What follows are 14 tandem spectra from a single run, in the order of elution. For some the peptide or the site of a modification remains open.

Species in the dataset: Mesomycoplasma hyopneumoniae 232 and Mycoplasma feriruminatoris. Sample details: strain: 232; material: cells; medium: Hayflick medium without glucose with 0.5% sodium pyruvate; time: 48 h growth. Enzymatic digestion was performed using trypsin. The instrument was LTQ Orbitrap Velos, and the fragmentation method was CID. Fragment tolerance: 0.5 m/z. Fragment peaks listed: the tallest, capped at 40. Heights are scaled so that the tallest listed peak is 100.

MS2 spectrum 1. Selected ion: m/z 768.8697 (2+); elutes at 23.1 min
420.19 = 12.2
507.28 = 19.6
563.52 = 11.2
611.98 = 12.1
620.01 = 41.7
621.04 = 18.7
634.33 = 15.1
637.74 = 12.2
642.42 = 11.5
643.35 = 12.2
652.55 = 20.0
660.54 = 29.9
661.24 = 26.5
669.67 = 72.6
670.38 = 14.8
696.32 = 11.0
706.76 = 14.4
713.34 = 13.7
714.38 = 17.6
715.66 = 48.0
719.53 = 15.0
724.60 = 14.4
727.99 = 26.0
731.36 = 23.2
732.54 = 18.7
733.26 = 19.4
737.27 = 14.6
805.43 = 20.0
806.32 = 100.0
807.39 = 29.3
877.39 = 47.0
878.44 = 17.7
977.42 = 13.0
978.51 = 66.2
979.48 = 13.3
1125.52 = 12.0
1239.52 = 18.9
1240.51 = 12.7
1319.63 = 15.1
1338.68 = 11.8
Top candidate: VVVNM[+15.9949]TAGNQSSN[+0.9840]AK
Posterior probability: 85%
Runners-up: VVVNM[+15.9949]TAGN[+0.9840]QSSNAK (confidence 10%)
Same sequence; the site is what is uncertain.
Cleavages seen: 10 of 14 | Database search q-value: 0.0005 | Protein: Large ribosomal subunit protein uL5 (rplE, Q601K2)
Matched peaks (first sequence): 420.19 [y4]; 507.28 [y5 +S]; 806.32 [y8 +GNQ]; 877.39 [y9 +A]; 978.51 [y10 +T]; 1125.52 [y11 +M[+15.9949]]; 563.52 [y11 2+]; 1239.52 [y12 +N]; 620.01 [y12 2+]; 1338.68 [y13 +V]; 669.67 [y13 2+]; 719.53 [y14 2+ +V]; 731.36 [b7]; 1319.63 [b13]; 642.42 [b6-H2O]; 643.35 [b6-NH3]; 713.34 [b7-H2O]; 714.38 [b7-NH3]; 807.39 [y8 isotope]; 878.44 [y9 isotope]; 979.48 [y10 isotope]; 1240.51 [y12 isotope]

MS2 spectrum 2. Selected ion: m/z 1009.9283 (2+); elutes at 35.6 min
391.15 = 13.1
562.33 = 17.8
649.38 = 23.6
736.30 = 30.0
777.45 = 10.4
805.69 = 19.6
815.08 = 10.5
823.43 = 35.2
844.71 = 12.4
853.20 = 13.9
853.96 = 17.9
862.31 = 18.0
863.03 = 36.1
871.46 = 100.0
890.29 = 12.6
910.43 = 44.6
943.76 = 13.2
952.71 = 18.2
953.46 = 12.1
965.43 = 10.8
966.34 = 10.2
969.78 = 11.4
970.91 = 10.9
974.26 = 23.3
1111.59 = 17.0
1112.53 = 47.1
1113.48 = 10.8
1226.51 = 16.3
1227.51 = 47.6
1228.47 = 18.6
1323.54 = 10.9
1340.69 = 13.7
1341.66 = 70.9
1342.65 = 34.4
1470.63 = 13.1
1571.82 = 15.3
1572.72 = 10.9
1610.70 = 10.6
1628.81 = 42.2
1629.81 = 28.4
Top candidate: NYLGTEN[+0.9840]N[+0.9840]NSSSSSGTEQK
Posterior probability: 45%
Runners-up: NYLGTENN[+0.9840]N[+0.9840]SSSSSGTEQK (confidence 35%); NYLGTEN[+0.9840]NN[+0.9840]SSSSSGTEQK (confidence 20%)
Same sequence; the site is what is uncertain.
Protein: P146 adhesin like-protein, p97 paralog (p146, Q5ZZM3)
Matched peaks (first sequence): 562.33 [y5]; 649.38 [y6 +S]; 736.30 [y7 +S]; 823.43 [y8 +S]; 910.43 [y9 +S]; 1111.59 [y11 +NS]; 1226.51 [y12 +N[+0.9840]]; 1341.66 [y13 +N[+0.9840]]; 1470.63 [y14 +E]; 1571.82 [y15 +T]; 1628.81 [y16 +G]; 815.08 [y16 2+]; 871.46 [y17 2+ +L]; 391.15 [b3 +NYL]; 1323.54 [y13-H2O]; 777.45 [y15-H2O 2+]; 1610.70 [y16-H2O]; 890.29 [b8-H2O]; 1342.65 [y13 isotope]; 1572.72 [y15 isotope]; 1629.81 [y16 isotope]

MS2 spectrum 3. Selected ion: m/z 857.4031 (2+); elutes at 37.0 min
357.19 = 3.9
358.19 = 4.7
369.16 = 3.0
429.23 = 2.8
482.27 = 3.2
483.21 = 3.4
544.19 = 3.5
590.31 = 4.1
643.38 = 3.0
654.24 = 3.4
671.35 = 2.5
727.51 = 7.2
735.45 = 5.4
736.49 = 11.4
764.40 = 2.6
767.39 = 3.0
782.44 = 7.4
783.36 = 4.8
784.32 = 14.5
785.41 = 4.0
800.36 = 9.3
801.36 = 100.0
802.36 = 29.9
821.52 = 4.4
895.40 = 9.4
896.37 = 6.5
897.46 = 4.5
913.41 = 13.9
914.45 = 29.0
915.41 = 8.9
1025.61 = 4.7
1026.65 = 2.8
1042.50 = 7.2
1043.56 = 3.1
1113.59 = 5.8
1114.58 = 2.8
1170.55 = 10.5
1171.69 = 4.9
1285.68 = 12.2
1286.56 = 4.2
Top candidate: LEGEN[+0.9840]GAQLPNSNQNK
Posterior probability: 95%
Cleavages seen: 8 of 15 | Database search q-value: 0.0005 | Protein: DUF1410 domain-containing protein (mhp446, Q600K9)
Matched peaks: 590.31 [y5]; 801.36 [y7 +PN]; 914.45 [y8 +L]; 1042.50 [y9 +Q]; 1113.59 [y10 +A]; 1170.55 [y11 +G]; 1285.68 [y12 +N[+0.9840]]; 643.38 [y12 2+]; 736.49 [y14 2+ +GE]; 429.23 [b4]; 544.19 [b5 +N[+0.9840]]; 800.36 [b8 +GAQ]; 913.41 [b9 +L]; 784.32 [y7-NH3]; 654.24 [b7-H2O]; 782.44 [b8-H2O]; 895.40 [b9-H2O]; 785.41 [y7-NH3 isotope]; 802.36 [y7 isotope]; 915.41 [y8 isotope]; 1043.56 [y9 isotope]; 1114.58 [y10 isotope]; 1171.69 [y11 isotope]; 1286.56 [y12 isotope]

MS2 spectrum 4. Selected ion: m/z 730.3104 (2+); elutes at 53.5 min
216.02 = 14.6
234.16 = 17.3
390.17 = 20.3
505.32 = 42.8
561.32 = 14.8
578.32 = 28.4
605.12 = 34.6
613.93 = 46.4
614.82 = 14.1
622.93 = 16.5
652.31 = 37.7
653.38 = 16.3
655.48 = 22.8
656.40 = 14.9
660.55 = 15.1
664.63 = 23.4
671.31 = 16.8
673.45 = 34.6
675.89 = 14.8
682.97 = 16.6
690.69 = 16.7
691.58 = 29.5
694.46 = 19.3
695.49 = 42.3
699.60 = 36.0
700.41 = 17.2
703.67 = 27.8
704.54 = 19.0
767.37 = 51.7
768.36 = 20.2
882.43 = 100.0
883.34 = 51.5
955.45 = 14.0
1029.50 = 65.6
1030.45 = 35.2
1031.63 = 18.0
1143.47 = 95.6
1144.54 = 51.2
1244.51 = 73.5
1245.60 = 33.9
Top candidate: NTTNFDDFDENK
Posterior probability: 90%
Cleavages seen: 9 of 11 | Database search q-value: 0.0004 | Protein: Surface lipoprotein (p65, Q5ZZN0)
Matched peaks: 390.17 [y3 +ENK]; 505.32 [y4 +D]; 652.31 [y5 +F]; 767.37 [y6 +D]; 882.43 [y7 +D]; 1029.50 [y8 +F]; 1143.47 [y9 +N]; 1244.51 [y10 +T]; 622.93 [y10 2+]; 673.45 [y11 2+ +T]; 216.02 [b2 +NT]; 578.32 [b5 +TNF]; 955.45 [b8 +DDF]; 561.32 [b5-NH3]; 653.38 [y5 isotope]; 768.36 [y6 isotope]; 883.34 [y7 isotope]; 1030.45 [y8 isotope]; 1144.54 [y9 isotope]; 1245.60 [y10 isotope]

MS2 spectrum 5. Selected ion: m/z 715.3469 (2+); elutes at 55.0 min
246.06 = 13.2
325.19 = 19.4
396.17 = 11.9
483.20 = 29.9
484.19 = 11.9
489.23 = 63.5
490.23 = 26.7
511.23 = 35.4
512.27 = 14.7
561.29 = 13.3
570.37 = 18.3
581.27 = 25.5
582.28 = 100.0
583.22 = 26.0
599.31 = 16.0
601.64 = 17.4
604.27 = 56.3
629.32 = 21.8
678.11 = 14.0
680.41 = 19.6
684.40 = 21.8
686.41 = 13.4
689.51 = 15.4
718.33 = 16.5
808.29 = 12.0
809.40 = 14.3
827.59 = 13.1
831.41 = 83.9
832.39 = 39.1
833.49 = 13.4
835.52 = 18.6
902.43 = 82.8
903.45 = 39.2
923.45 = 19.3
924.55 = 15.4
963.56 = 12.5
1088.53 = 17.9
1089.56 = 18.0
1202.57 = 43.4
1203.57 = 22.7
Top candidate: QVNWAINN[+0.9840]NEAR
Posterior probability: 80%
Runners-up: QVNWAINNN[+0.9840]EAR (confidence 15%)
Same sequence; the site is what is uncertain.
Protein: Uncharacterized protein (mhp385, Q600R9)
Matched peaks (first sequence): 246.06 [y2 +AR]; 489.23 [y4 +NE]; 604.27 [y5 +N[+0.9840]]; 718.33 [y6 +N]; 831.41 [y7 +I]; 902.43 [y8 +A]; 1088.53 [y9 +W]; 1202.57 [y10 +N]; 599.31 [b5]; 325.19 [b3-NH3]; 511.23 [b4-NH3]; 581.27 [b5-H2O]; 582.28 [b5-NH3]; 809.40 [b7-NH3]; 923.45 [b8-H2O]; 684.40 [a6]; 490.23 [y4 isotope]; 512.27 [b4-NH3 isotope]; 583.22 [b5-NH3 isotope]; 832.39 [y7 isotope]; 903.45 [y8 isotope]; 1203.57 [y10 isotope]

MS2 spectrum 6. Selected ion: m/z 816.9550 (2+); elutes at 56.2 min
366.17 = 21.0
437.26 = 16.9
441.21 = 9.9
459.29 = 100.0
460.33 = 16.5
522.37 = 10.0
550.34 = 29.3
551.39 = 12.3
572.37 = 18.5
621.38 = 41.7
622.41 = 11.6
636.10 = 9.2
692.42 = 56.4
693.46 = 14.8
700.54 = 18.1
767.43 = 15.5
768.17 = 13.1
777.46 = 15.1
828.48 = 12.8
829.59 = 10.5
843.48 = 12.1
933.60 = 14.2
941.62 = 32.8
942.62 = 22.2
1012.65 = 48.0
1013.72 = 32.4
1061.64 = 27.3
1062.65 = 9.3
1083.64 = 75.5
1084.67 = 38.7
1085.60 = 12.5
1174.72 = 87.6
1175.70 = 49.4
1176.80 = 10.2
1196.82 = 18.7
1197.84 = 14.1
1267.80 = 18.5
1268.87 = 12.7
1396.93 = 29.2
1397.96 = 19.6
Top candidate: VHEAIAAIQQLPNTK
Posterior probability: 99%
Cleavages seen: 11 of 14 | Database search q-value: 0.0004 | Protein: Pyruvate dehydrogenase (Lipoamide) e1-beta chain (pdhB, Q601D8)
Matched peaks: 459.29 [y4]; 572.37 [y5 +L]; 700.54 [y6 +Q]; 828.48 [y7 +Q]; 941.62 [y8 +I]; 1012.65 [y9 +A]; 1083.64 [y10 +A]; 1196.82 [y11 +I]; 1267.80 [y12 +A]; 1396.93 [y13 +E]; 767.43 [y14 2+ +H]; 366.17 [b3 +VHE]; 437.26 [b4 +A]; 550.34 [b5 +I]; 621.38 [b6 +A]; 692.42 [b7 +A]; 933.60 [b9 +IQ]; 1061.64 [b10 +Q]; 1174.72 [b11 +L]; 441.21 [y4-H2O]; 522.37 [a5]; 777.46 [a8]; 460.33 [y4 isotope]; 551.39 [b5 isotope]; 622.41 [b6 isotope]; 693.46 [b7 isotope]; 942.62 [y8 isotope]; 1013.72 [y9 isotope]; 1062.65 [b10 isotope]; 1084.67 [y10 isotope]; 1175.70 [b11 isotope]; 1197.84 [y11 isotope]; 1268.87 [y12 isotope]; 1397.96 [y13 isotope]

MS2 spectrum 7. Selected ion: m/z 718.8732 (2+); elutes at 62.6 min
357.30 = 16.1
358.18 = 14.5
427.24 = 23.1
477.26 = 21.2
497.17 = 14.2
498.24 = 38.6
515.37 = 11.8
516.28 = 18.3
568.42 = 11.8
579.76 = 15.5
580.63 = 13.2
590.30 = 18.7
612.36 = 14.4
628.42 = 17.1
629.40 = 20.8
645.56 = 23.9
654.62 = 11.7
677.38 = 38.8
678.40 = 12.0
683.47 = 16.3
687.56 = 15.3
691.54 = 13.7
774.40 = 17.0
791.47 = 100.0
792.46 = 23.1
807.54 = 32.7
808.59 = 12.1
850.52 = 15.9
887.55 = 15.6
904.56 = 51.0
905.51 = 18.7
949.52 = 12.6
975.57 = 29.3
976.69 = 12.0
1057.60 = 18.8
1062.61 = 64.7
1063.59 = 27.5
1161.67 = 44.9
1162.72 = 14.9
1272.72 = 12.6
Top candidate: QFVSAINSIN[+0.9840]NTK
Posterior probability: 60%
Runners-up: QFVSAINSINN[+0.9840]TK (confidence 35%)
Same sequence; the site is what is uncertain.
Protein: P110 membrane protein (p110, Q600G1)
Matched peaks (first sequence): 477.26 [y4]; 590.30 [y5 +I]; 677.38 [y6 +S]; 791.47 [y7 +N]; 904.56 [y8 +I]; 975.57 [y9 +A]; 1062.61 [y10 +S]; 1161.67 [y11 +V]; 774.40 [y7-NH3]; 887.55 [y8-NH3]; 357.30 [b3-H2O]; 515.37 [b5-H2O]; 516.28 [b5-NH3]; 628.42 [b6-H2O]; 629.40 [b6-NH3]; 1057.60 [b10-H2O]; 1272.72 [b12-H2O]; 678.40 [y6 isotope]; 792.46 [y7 isotope]; 905.51 [y8 isotope]; 976.69 [y9 isotope]; 1063.59 [y10 isotope]; 1162.72 [y11 isotope]

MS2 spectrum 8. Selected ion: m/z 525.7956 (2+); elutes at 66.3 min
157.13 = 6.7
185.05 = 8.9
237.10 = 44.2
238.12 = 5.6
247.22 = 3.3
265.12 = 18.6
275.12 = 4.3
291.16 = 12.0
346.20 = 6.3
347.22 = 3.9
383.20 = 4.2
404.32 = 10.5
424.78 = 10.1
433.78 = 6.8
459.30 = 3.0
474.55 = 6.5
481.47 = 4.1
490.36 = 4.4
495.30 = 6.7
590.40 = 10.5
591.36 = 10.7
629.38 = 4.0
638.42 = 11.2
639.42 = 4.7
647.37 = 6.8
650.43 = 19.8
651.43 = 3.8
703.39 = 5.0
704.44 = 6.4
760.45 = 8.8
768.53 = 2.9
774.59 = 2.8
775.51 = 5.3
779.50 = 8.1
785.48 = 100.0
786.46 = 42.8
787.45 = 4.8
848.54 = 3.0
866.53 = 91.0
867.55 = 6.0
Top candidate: AISEFVLSGK
Posterior probability: 99%
Cleavages seen: 6 of 9 | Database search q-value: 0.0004 | Protein: Fructose-bisphosphate aldolase (fba, Q602D6)
Matched peaks: 291.16 [y3 +SGK]; 404.32 [y4 +L]; 650.43 [y6 +FV]; 779.50 [y7 +E]; 866.53 [y8 +S]; 433.78 [y8 2+]; 490.36 [y9 2+ +I]; 185.05 [b2 +AI]; 647.37 [b6]; 760.45 [b7 +L]; 848.54 [y8-H2O]; 424.78 [y8-H2O 2+]; 383.20 [b4-H2O]; 629.38 [b6-H2O]; 157.13 [a2]; 651.43 [y6 isotope]; 867.55 [y8 isotope]

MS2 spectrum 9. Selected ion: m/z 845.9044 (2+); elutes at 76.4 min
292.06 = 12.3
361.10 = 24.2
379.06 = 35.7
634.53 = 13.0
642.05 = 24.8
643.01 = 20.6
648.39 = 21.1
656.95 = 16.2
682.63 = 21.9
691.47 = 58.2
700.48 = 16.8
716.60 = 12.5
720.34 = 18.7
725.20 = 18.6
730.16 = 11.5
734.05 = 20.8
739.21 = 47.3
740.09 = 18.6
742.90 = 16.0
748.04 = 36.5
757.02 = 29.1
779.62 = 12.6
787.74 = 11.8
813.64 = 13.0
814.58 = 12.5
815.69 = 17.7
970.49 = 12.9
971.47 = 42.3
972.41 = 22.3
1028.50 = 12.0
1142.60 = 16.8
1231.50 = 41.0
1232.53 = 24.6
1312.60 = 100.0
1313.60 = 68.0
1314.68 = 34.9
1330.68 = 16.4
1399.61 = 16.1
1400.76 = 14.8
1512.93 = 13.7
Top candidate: VNFVNM[+15.9949]HIGNGISLC[+57.0215]
Posterior probability: 99%
Cleavages seen: 10 of 14 | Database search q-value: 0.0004 | Protein: Acetate kinase (ackA, Q600F0)
Matched peaks: 292.06 [y2 +LC[+57.0215]]; 379.06 [y3 +S]; 720.34 [y7]; 970.49 [y9 +HI]; 1231.50 [y11 +NM[+15.9949]]; 1330.68 [y12 +V]; 739.21 [y13 2+ +F]; 971.47 [b8]; 1028.50 [b9 +G]; 1142.60 [b10 +N]; 1312.60 [b12 +GI]; 1399.61 [b13 +S]; 700.48 [b13 2+]; 757.02 [b14 2+ +L]; 691.47 [b13-H2O 2+]; 748.04 [b14-H2O 2+]; 361.10 [b3 or y3-H2O]; 656.95 [b12 2+ or y12-H2O 2+]; 972.41 [b8 isotope]; 1232.53 [y11 isotope]; 1313.60 [b12 isotope]; 1400.76 [b13 isotope]

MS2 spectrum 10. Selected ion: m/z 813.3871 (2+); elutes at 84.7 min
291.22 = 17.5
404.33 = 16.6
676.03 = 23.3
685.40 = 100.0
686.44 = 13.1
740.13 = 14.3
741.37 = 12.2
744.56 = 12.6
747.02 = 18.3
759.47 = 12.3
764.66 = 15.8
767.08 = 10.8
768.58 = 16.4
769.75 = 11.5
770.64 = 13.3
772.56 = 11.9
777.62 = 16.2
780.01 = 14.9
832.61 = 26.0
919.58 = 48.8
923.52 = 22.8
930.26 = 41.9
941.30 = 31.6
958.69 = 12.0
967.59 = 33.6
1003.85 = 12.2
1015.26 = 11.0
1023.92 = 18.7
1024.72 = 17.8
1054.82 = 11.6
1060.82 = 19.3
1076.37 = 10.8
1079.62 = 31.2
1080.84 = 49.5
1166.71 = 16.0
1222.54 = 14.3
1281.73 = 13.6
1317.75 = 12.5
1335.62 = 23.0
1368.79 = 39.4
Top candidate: AWSDSC[+57.0215]SFPALISGK
Posterior probability: 99%
Cleavages seen: 9 of 14 | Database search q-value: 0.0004 | Protein: Uridine phosphorylase (deoD, Q601A5)
Matched peaks: 291.22 [y3 +SGK]; 404.33 [y4 +I]; 685.40 [y7 +PAL]; 832.61 [y8 +F]; 919.58 [y9 +S]; 1079.62 [y10 +C[+57.0215]]; 1166.71 [y11 +S]; 1281.73 [y12 +D]; 1368.79 [y13 +S]; 941.30 [b8]; 1222.54 [b11 +PAL]; 1335.62 [b12 +I]; 676.03 [y13-H2O 2+]; 686.44 [y7 isotope]

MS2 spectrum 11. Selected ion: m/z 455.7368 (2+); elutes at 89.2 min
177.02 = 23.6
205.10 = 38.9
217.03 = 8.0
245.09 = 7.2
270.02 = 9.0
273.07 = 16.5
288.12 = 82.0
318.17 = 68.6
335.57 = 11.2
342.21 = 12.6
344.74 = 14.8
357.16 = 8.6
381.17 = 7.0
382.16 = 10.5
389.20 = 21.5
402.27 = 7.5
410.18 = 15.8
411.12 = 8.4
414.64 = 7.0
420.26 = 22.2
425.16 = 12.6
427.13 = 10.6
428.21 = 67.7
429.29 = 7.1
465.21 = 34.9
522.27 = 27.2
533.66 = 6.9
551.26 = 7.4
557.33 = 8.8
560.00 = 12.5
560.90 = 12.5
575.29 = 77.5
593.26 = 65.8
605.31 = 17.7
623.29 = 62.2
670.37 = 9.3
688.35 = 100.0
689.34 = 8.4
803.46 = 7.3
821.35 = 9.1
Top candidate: GFLFGTPTA
Posterior probability: 99%
Cleavages seen: 6 of 8 | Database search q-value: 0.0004 | Protein: Adenine phosphoribosyltransferase (apt, Q601D6)
Matched peaks: 288.12 [y3 +PTA]; 389.20 [y4 +T]; 593.26 [y6 +FG]; 205.10 [b2 +GF]; 318.17 [b3 +L]; 465.21 [b4 +F]; 522.27 [b5 +G]; 623.29 [b6 +T]; 821.35 [b8 +PT]; 605.31 [b6-H2O]; 803.46 [b8-H2O]; 177.02 [a2]

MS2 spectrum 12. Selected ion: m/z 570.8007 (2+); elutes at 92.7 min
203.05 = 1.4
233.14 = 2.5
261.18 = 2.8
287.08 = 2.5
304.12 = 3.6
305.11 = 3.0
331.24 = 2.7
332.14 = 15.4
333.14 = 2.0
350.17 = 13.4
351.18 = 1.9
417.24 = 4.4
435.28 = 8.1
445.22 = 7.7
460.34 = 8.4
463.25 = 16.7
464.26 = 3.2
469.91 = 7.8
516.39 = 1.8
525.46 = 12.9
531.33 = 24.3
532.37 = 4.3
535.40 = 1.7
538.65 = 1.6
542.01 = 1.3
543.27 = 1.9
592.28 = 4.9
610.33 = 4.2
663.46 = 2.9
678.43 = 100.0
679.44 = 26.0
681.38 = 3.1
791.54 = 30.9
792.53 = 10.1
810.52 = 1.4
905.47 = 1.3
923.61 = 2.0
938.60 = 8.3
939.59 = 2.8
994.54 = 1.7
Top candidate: N[+0.9840]SFIFAEIAK
Posterior probability: 99%
Cleavages seen: 8 of 9 | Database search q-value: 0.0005 | Protein: Trigger factor (tig, Q601G9)
Matched peaks: 331.24 [y3 +IAK]; 460.34 [y4 +E]; 531.33 [y5 +A]; 678.43 [y6 +F]; 791.54 [y7 +I]; 938.60 [y8 +F]; 469.91 [y8 2+]; 350.17 [b3 +N[+0.9840]SF]; 463.25 [b4 +I]; 610.33 [b5 +F]; 681.38 [b6 +A]; 923.61 [b8 +EI]; 994.54 [b9 +A]; 332.14 [b3-H2O]; 445.22 [b4-H2O]; 592.28 [b5-H2O]; 663.46 [b6-H2O]; 905.47 [b8-H2O]; 435.28 [a4]; 351.18 [b3 isotope]; 464.26 [b4 isotope]; 532.37 [y5 isotope]; 679.44 [y6 isotope]; 792.53 [y7 isotope]; 939.59 [y8 isotope]

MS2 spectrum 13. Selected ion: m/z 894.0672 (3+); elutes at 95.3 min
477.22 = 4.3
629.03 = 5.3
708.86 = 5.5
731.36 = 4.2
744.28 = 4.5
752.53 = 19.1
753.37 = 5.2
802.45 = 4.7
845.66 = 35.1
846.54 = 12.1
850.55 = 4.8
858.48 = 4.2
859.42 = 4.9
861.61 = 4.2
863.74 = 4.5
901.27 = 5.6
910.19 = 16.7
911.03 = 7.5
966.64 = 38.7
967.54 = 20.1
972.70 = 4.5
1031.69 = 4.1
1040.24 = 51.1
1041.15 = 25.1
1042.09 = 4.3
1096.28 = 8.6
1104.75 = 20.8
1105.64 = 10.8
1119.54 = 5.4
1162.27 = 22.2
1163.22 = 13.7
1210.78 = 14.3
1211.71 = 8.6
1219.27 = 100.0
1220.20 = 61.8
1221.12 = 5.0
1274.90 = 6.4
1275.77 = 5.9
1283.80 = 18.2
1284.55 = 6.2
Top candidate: IENDEFIEWSC[+57.0215]HFNNYYGTLK at M+1
Posterior probability: 98%
Cleavages seen: 15 of 20 | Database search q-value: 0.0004 | Protein: Guanylate kinase (gmk, Q601H3)
Matched peaks: 744.28 [y6]; 858.48 [y7 +N]; 1119.54 [y9 +FN]; 629.03 [y10 2+ +H]; 708.86 [y11 2+ +C[+57.0215]]; 752.53 [y12 2+ +S]; 845.66 [y13 2+ +W]; 910.19 [y14 2+ +E]; 966.64 [y15 2+ +I]; 1040.24 [y16 2+ +F]; 1104.75 [y17 2+ +E]; 1162.27 [y18 2+ +D]; 1219.27 [y19 2+ +N]; 1283.80 [y20 2+ +E]; 1210.78 [b19 2+]; 731.36 [b6-NH3]

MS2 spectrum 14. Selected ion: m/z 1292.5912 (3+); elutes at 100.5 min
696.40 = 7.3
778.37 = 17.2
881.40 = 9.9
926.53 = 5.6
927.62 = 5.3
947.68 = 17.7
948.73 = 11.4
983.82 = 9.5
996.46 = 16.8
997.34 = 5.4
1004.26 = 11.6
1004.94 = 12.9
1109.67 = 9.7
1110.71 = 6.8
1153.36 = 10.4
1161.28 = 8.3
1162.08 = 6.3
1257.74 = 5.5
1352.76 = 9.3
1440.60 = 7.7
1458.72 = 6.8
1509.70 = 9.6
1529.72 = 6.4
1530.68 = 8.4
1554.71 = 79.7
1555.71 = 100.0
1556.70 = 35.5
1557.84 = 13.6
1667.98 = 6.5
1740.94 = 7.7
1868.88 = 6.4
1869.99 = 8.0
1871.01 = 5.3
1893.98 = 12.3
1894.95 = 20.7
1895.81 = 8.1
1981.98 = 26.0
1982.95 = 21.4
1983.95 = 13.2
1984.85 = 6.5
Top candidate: NDQENQEGEEIKDPLELPEIPSN[+0.9840]FIDEYNQDGR
Posterior probability: 55%
Runners-up: NDQENQEGEEIKDPLELPEIPSNFIDEYNQDGR at M+1 (confidence 15%); NDQENQEGEEIKDPLELPEIPSNFIDEYN[+0.9840]QDGR (confidence 5%)
Matched peaks (first sequence): 881.40 [y7]; 996.46 [y8 +D]; 1109.67 [y9 +I]; 1458.72 [y12 +SN[+0.9840]F]; 1555.71 [y13 +P]; 778.37 [y13 2+]; 1894.95 [y16 +PEI]; 1004.94 [y17 2+ +L]; 1509.70 [y26 2+]; 1529.72 [b13]; 1868.88 [b16 +PLE]; 1981.98 [b17 +L]; 1161.28 [b20 2+ +PEI]; 997.34 [y8 isotope]; 1110.71 [y9 isotope]; 1556.70 [y13 isotope]; 1869.99 [b16 isotope]; 1895.81 [y16 isotope]; 1982.95 [b17 isotope]